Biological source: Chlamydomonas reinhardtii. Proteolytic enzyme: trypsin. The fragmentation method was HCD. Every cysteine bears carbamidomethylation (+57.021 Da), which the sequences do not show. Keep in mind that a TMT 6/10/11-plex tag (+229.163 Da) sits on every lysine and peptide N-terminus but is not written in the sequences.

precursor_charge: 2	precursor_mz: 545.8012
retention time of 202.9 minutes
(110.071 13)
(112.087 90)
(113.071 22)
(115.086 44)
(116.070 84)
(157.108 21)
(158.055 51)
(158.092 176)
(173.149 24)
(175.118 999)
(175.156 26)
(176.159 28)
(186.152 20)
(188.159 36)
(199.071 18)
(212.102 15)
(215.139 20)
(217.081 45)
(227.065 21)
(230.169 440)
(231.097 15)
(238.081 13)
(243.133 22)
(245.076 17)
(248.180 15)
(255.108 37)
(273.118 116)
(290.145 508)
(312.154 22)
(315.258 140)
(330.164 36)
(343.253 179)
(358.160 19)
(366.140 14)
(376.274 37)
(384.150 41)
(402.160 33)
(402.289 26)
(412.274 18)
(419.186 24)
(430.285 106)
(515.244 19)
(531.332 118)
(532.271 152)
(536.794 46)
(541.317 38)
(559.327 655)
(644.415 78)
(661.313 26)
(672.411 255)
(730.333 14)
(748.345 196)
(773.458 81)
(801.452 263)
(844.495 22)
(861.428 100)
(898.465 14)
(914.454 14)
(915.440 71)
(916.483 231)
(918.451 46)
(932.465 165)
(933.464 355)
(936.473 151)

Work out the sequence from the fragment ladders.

The precursor m/z of 545.8012 at charge 2+ translates to a neutral mass of 1089.588 Da.

Reading the y ions from the C-terminus, with water plus a proton (19.018) as the start:
y1 175.118: +156.100 = R
y2 290.145: +115.027 = D
y3 419.186: +129.041 = E
y4 532.271: +113.085 = L/I
y5 661.313: +129.042 = E
y6 748.345: +87.032 = S
MH+ exceeds the last y ion by 342.25, corresponding to L/I with the terminal +229.16

b series, read from the N-terminus, beginning at a proton (1.007):
b1 343.253: +342.246 = L/I with the terminal +229.16
b2 430.285: +87.032 = S
b3 559.327: +129.042 = E
b4 672.411: +113.084 = L/I
b5 801.452: +129.041 = E
b6 916.483: +115.031 = D
The gap from the last b ion to the whole peptide (MH+, less water) is 156.10, which corresponds to R

matched_peptide = LSEIEDR; calculated_mass = 1089.587 Da. The masses do not tell L from I, so that choice is not read from the ladders.

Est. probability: 0.99
Explained peaks:
Imm-R-NH3	112.087
y1-H2O	157.108
y1-NH3	158.092
y1	175.118
internal-SE-H2O	199.071
internal-EI-CO	215.139
internal-SE	217.081
internal-ED-H2O	227.065
cleaved tag	230.169
internal-EI	243.133
internal-ED	245.076
y2-NH3	273.118
y2	290.145
internal-SEI-H2O	312.154
a1	315.258
internal-SEI	330.164
b1	343.253
internal-IED	358.160
y3-NH3	402.160
a2	402.289
b2-H2O	412.274
y3	419.186
b2	430.285
y4-NH3	515.244
a3	531.332
y4	532.271
precursor-H2O++	536.794
b3-H2O	541.317
b3	559.327
a4	644.415
y5	661.313
b4	672.411
y6-H2O	730.333
y6	748.345
a5	773.458
b5	801.452
b6-H2O	898.465
b6	916.483